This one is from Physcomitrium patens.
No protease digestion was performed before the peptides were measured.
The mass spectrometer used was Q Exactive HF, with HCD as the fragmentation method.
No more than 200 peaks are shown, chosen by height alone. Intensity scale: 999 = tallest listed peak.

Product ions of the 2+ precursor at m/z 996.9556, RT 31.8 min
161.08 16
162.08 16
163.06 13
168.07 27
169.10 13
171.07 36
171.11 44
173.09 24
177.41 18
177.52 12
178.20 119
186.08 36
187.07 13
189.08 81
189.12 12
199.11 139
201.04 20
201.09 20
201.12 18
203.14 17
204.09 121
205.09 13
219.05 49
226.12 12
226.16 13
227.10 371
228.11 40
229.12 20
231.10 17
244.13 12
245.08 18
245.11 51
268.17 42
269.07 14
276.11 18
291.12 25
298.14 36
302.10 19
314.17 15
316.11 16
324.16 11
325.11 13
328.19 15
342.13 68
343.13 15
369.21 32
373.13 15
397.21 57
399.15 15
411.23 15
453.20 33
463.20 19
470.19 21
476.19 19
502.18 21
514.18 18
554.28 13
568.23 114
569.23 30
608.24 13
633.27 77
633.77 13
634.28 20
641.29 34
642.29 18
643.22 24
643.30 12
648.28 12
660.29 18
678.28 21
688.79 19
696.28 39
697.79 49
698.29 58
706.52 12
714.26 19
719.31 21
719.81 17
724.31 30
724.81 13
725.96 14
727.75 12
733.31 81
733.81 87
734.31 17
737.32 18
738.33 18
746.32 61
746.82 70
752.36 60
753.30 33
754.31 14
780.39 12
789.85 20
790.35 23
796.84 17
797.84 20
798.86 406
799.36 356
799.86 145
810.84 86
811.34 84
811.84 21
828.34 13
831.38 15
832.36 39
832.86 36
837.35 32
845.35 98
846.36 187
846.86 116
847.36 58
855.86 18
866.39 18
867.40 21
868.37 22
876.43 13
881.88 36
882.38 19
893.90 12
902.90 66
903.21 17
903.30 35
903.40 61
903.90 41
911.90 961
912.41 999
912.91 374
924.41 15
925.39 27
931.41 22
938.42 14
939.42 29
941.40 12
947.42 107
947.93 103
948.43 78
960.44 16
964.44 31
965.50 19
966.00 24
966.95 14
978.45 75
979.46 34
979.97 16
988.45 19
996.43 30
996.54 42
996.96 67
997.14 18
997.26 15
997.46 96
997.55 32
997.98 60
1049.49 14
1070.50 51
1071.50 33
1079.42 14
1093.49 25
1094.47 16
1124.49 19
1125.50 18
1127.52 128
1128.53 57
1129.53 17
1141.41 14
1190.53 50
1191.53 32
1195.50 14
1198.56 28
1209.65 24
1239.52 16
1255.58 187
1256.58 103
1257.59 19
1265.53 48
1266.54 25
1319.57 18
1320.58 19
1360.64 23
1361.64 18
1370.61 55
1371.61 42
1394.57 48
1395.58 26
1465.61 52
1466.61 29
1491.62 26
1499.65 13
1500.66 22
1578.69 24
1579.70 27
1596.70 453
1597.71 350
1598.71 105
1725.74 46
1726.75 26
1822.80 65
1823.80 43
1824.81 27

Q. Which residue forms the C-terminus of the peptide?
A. The residue is leucine or isoleucine (L/I).

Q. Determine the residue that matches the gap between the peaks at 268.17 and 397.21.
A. Gap: 129.04 | Match: glutamate (E) | Residue mass: 129.04

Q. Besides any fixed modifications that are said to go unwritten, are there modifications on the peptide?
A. No.

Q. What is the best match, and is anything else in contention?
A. VAPEPEDGAGPKPDEGDEAL [99%]

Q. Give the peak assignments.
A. y2 (203.14), y6 (633.27), y8 (845.35), y10 (1070.50), y11 (1127.52), y12 (1198.56), y13 (1255.58), y14 (1370.61), y15 (1499.65), y16 (1596.70), y16(2+) (798.86), y17 (1725.74), y18 (1822.80), y18(2+) (911.90), y19(2+) (947.42), b2 (171.11), b3 (268.17), b4 (397.21), b7 (738.33), b9 (866.39), b14 (1360.64), b19(2+) (931.41), y3-H2O (314.17), y16-H2O (1578.69), y16-H2O(2+) (789.85), y18-H2O(2+) (902.90), y19-H2O(2+) (938.42), a4 (369.21), precursor-NH3(2+) (988.45), precursor(2+) (996.96), int(AP) (169.10), int(EA-CO) (173.09), int(EG) (187.07), int(PE-CO) (199.11), int(EA) (201.09), int(AGP) (226.12), int(PK) (226.16), int(PE) (227.10), int(ED) (245.08), int(APE) (298.14), int(EDG) (302.10), int(DEA) (316.11), int(PEP) (324.16), int(PED) (342.13), int(EDGA) (373.13), int(PEDG) (399.15), int(PEPE) (453.20), int(PEDGA) (470.19), int(PDEGD) (514.18), int(PEPED) (568.23), int(PDEGDE) (643.22), int(PE) isotope (228.11), int(PED) isotope (343.13), int(PEPED) isotope (569.23), y6 isotope (634.28), y16-H2O(2+) isotope (790.35), y16(2+) isotope (799.36), y16(2+) 2nd isotope (799.86), y18-H2O(2+) isotope (903.40), y18-H2O(2+) 2nd isotope (903.90), y18(2+) isotope (912.41), y18(2+) 2nd isotope (912.91), y19(2+) isotope (947.93), y19(2+) 2nd isotope (948.43), precursor(2+) isotope (997.46), y10 isotope (1071.50), y11 isotope (1128.53), y11 2nd isotope (1129.53), y13 isotope (1256.58), y13 2nd isotope (1257.59), b14 isotope (1361.64), y14 isotope (1371.61), y15 isotope (1500.66), y16-H2O isotope (1579.70), y16 isotope (1597.71), y16 2nd isotope (1598.71), y17 isotope (1726.75), y18 isotope (1823.80), y18 2nd isotope (1824.81)

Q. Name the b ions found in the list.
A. b2, b3, b4, b7, b9, b14 and b19.

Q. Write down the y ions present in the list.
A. y2, y6, y8, y10, y11, y12, y13, y14, y15, y16, y17, y18 and y19.

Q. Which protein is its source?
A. Uncharacterized protein (LOC112277050, A0A7I4CL31), residues 196 to 215.